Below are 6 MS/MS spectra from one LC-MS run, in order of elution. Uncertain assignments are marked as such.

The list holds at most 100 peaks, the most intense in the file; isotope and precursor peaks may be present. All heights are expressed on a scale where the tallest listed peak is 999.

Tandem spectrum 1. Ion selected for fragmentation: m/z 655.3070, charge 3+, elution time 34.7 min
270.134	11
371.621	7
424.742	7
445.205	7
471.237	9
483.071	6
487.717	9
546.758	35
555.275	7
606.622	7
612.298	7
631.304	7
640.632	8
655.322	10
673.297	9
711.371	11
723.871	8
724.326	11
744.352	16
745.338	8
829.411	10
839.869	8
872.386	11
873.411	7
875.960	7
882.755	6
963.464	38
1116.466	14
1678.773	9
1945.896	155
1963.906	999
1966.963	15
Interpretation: ERPVATGHDEQSWAQN(-nh3)R
How sure: very low, 25%
Other contenders: ERPVATGHDEQSWAQ(-nh3)NR (very low, 10%)
These differ only in where the modification sits.
Labelled peaks for the leading candidate: 1963.906 is p, 963.464 is b9, 546.758 is b10++, 744.352 is y6, 1116.466 is y9, 711.371 is b7, 872.386 is y7, 471.237 is y4, 1678.773 is y15, 839.869 is y15++

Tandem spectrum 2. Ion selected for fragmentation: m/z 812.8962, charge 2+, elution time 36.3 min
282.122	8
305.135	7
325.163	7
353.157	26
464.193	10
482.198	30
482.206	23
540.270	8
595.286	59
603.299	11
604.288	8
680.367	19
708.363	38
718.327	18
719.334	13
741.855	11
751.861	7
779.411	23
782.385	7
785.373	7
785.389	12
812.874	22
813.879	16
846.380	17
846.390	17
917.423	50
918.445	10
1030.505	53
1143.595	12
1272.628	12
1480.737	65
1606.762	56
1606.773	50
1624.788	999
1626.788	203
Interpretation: GSHAELLAQN(deam)GHYAR
How sure: high, 98%
Explained intensity: 75%
Backbone bonds with an ion: 10 of 14
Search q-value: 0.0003
Order not fixed by the main ion series: G1-S2, H12-R15
Labelled peaks: 1624.788 is p, 1480.737 is y13, 595.286 is b6, 1030.505 is y9, 917.423 is y8, 708.363 is b7, 482.198 is b5, 353.157 is b4, 779.411 is b8, 718.327 is y6, 846.390 is y7, 719.334 is y6 isotope, 1143.595 is y10, 1272.628 is y11, 603.299 is y5, 464.193 is b5-H2O, 282.122 is b3, 540.270 is b11++, 325.163 is a4

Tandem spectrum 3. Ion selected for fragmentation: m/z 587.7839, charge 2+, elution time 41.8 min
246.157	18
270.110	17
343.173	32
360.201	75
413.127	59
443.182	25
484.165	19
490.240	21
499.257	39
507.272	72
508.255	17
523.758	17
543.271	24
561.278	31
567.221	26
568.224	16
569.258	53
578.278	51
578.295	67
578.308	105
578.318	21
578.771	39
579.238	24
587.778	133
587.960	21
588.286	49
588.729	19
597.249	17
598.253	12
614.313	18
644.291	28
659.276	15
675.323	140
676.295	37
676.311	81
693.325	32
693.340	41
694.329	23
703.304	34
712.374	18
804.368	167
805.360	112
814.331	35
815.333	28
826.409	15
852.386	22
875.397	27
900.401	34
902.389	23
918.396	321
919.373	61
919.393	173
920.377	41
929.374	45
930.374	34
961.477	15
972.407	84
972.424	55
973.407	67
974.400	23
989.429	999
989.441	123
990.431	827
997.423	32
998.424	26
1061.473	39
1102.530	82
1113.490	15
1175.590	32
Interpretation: unidentified

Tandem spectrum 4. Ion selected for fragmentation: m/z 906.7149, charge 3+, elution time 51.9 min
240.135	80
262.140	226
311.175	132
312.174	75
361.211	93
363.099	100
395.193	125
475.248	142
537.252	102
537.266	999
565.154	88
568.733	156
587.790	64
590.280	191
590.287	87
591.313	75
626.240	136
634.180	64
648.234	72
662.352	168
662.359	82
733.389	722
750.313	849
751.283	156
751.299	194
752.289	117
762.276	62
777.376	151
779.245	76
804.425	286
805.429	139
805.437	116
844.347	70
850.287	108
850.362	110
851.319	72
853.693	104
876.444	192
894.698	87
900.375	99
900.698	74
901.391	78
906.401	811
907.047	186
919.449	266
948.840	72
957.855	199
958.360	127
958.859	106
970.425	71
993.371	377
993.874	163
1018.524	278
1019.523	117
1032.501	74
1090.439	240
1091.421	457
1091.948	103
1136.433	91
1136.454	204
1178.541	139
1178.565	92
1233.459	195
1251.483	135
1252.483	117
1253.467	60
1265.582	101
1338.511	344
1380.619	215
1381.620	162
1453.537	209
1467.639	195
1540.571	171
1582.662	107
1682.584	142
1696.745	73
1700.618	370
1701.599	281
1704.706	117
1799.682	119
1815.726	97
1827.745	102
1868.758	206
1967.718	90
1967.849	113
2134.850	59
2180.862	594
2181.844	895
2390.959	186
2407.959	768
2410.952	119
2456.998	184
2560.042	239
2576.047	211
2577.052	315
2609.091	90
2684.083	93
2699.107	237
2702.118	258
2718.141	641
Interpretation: AAPAPEPVADVC(cam)SDSDN(deam)DGVC(cam)DNVDK
How sure: fairly high, 95%
Explained intensity: 62%
Backbone bonds with an ion: 18 of 25
Order not fixed by the main ion series: P5-E6, P7-V8, N17-V20, D25-K26
Labelled peaks: 537.266 is b6, 2181.844 is y20, 750.313 is y6, 2407.959 is y22, 733.389 is b8, 1091.421 is y20++, 993.371 is y18++, 1700.618 is y15, 1338.511 is y12, 2577.052 is y24 isotope, 804.425 is b9, 1018.524 is b11, 919.449 is b10, 262.140 is y2, 1380.619 is b14, 2576.047 is y24, 1453.537 is y13, 1136.454 is y10, 957.855 is y17++, 1467.639 is b15, 1233.459 is y11-H2O, 590.280 is y5, 2390.959 is y22-NH3, 2456.998 is b24, 1540.571 is y14, 993.874 is y18++ isotope, 1381.620 is b14 isotope, 568.733 is y10++, 475.248 is y4, 1682.584 is y15-H2O, 1178.541 is b12, 805.429 is b9 isotope, 626.240 is y11++, 1251.483 is y11, 311.175 is b4, 958.360 is y17++ isotope, 395.193 is int. PAPE, 1799.682 is y16, 1019.523 is b11 isotope, 1252.483 is y11 isotope, 1582.662 is b16, 958.859 is y17++ 2nd isotope, 1265.582 is b13, 363.099 is int. C(cam)SD, 361.211 is y3, 1967.718 is y18-H2O, 240.135 is b3, 591.313 is int. PAPEPV, 900.698 is p-H2O+++, 948.840 is y17-H2O++, 762.276 is y14-NH3++

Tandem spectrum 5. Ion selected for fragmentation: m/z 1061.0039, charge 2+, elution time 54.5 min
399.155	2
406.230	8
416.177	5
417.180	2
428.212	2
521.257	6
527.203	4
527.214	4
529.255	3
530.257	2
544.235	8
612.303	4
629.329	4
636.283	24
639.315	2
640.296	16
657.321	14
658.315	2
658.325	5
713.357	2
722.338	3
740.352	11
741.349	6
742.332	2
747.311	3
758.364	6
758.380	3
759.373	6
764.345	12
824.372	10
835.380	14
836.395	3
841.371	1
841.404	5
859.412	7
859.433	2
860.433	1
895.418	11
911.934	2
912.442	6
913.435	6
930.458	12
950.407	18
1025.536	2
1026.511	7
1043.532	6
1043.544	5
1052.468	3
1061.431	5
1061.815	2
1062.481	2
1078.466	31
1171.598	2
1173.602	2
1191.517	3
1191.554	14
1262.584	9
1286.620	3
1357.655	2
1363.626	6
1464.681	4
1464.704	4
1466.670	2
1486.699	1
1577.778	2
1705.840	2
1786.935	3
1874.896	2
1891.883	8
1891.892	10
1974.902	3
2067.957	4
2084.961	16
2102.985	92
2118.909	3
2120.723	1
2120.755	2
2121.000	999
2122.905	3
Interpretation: QTADQLTTAIQDAQN(deam)DSATK
How sure: medium, 80%
Labelled peaks: 2121.000 is p, 1078.466 is y10, 636.283 is y6, 950.407 is y9, 640.296 is b6-NH3, 1191.554 is y11, 835.380 is y8, 657.321 is b6, 764.345 is y7, 930.458 is b9, 740.352 is b7-H2O, 1891.892 is y18, 1262.584 is y12, 406.230 is y4, 544.235 is b5, 1026.511 is b10-NH3, 859.412 is b8, 912.442 is b9-H2O, 741.349 is b7-H2O isotope, 521.257 is y5, 758.364 is b7, 759.373 is b7 isotope, 1363.626 is y13, 416.177 is b4, 658.325 is b6 isotope, 841.404 is b8-H2O, 1043.544 is b10, 1464.681 is y14, 527.214 is b5-NH3, 629.329 is a6, 1974.902 is b19, 747.311 is y7-NH3, 1286.620 is b12, 1577.778 is y15, 417.180 is b4 isotope, 639.315 is b6-H2O, 1705.840 is y16, 1025.536 is b10-H2O, 399.155 is b4-NH3, 1357.655 is b13, 1171.598 is b11

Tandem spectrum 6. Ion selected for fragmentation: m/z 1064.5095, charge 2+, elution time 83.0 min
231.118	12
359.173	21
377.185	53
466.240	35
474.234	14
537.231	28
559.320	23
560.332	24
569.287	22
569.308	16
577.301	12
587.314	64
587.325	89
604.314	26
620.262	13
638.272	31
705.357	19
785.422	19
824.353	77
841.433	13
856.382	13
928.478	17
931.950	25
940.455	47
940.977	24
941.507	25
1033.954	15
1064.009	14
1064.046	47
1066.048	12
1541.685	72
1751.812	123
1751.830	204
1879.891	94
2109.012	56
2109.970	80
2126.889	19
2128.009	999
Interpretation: FTQPLPTGVEAYWTGDW(diox)K
How sure: fairly high, 85%
Explained intensity: 73%
Backbone bonds with an ion: 9 of 17
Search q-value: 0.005
Order not fixed by the main ion series: F1-T2, P6-T7, G8-V9, E10-Y12, G15-K18
Labelled peaks: 2128.009 is p, 1751.830 is y15, 1879.891 is y16, 824.353 is y6, 1541.685 is y13, 587.314 is b5, 377.185 is b3, 940.455 is y16++, 638.272 is y5, 537.231 is y4, 941.507 is b9, 931.950 is y16-NH3++, 559.320 is a5, 359.173 is b3-H2O, 785.422 is b7, 569.308 is b5-H2O, 474.234 is b4, 620.262 is y5-H2O

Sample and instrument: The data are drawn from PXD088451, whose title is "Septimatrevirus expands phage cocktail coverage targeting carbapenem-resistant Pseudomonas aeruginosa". Proteins were proteolysed with trypsin. Spectra from timsTOF HT.